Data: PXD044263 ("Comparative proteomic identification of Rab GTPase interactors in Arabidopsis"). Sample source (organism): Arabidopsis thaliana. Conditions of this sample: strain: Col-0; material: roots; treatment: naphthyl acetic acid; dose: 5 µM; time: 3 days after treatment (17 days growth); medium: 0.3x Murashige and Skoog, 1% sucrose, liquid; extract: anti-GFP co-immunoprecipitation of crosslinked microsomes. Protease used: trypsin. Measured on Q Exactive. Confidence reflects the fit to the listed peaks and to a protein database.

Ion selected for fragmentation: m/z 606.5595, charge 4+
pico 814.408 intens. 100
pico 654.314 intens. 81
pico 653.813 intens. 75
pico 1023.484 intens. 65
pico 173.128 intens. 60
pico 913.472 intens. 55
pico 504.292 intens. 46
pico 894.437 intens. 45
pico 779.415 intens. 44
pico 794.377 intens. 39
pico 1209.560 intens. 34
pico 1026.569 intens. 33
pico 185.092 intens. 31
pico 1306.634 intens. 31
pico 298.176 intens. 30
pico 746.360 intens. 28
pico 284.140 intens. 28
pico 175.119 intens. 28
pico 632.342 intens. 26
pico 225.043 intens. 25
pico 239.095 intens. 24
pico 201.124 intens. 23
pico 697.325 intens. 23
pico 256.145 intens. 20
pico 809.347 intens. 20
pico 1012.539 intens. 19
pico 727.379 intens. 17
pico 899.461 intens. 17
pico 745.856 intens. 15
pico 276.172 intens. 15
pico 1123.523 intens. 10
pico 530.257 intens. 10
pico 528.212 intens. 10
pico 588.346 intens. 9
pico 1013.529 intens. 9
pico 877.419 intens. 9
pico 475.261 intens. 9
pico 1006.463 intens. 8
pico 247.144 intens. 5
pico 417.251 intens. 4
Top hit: FKFVLGGSPPSPWEDFQSNRK [99%]
Modified residues: none
Formula: C113H163N29O31
Calculated monoisotopic mass: 2422.2070 Da
Mass error: +0.8 ppm
Explained intensity: 65%
Bonds covered: 12 of 20
Neutral mass: 2422.209 Da
What each peak is:
pico 814.408 intens. 100 <b15-NH3++>
pico 654.314 intens. 81 <y10++ 13C>
pico 653.813 intens. 75 <y10++>
pico 1023.484 intens. 65 <y8>
pico 173.128 intens. 60 <?>
pico 913.472 intens. 55 <?>
pico 504.292 intens. 46 <y4>
pico 894.437 intens. 45 <y7>
pico 779.415 intens. 44 <y6>
pico 794.377 intens. 39 <y13++>
pico 1209.560 intens. 34 <y9>
pico 1026.569 intens. 33 <?>
pico 185.092 intens. 31 <int. SP>
pico 1306.634 intens. 31 <y10>
pico 298.176 intens. 30 <?>
pico 746.360 intens. 28 <?>
pico 284.140 intens. 28 <int. PW>
pico 175.119 intens. 28 <?>
pico 632.342 intens. 26 <y5>
pico 225.043 intens. 25 <?>
pico 239.095 intens. 24 <?>
pico 201.124 intens. 23 <?>
pico 697.325 intens. 23 <y11++>
pico 256.145 intens. 20 <int. PW-CO>
pico 809.347 intens. 20 <?>
pico 1012.539 intens. 19 <?>
pico 727.379 intens. 17 <?>
pico 899.461 intens. 17 <?>
pico 745.856 intens. 15 <y12++>
pico 276.172 intens. 15 <b2>
pico 1123.523 intens. 10 <?>
pico 530.257 intens. 10 <?>
pico 528.212 intens. 10 <int. PWED>
pico 588.346 intens. 9 <?>
pico 1013.529 intens. 9 <b10-NH3>
pico 877.419 intens. 9 <y7-NH3>
pico 475.261 intens. 9 <?>
pico 1006.463 intens. 8 <y8-NH3>
pico 247.144 intens. 5 <int. FV>
pico 417.251 intens. 4 <y3>